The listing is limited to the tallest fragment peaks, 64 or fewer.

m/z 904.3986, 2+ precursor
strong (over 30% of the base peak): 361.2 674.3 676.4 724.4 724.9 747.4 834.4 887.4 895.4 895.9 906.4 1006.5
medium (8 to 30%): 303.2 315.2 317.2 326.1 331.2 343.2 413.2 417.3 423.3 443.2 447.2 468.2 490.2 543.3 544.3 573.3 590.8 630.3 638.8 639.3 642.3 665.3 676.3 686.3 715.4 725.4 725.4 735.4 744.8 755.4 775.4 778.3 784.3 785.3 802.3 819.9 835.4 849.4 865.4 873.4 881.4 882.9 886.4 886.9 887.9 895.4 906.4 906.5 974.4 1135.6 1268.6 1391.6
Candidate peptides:
* N(+0.98)GSTPDTQTASAGSDNVGK (65%)
* NGSTPDTQ(+0.98)TASAGSDNVGK (15%)
From protein: Guanine nucleotide-binding protein alpha-2 subunit (GPA2, P10823); Species: Saccharomyces cerevisiae; Neutral mass: 1806.783 Da
Fragment annotation (first sequence):
- y3, 303.2
- b4-H2O, 343.2
- b4, 361.2
- y4, 417.3
- b6, 573.3
- b7, 674.3
- y7, 676.4
- y15^2, 724.4
- y8, 747.4
- b8-H2O, 784.3
- b8, 802.3
- y9, 834.4
- y9 isotope, 835.4
- b9-NH3, 886.4
- precursor-H2O^2, 895.4
- b10, 974.4
- y11, 1006.5
- b15, 1391.6

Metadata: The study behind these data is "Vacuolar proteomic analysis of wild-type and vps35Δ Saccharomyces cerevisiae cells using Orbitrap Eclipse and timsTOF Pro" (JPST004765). Material from Saccharomyces cerevisiae was analysed. Conditions of this sample: strain: BY4741; material: isolated vacuoles; genotype: vps35 deletion; time: stationary phase. The protease here was trypsin. MS2 resolution: low (0.5 m/z tolerance).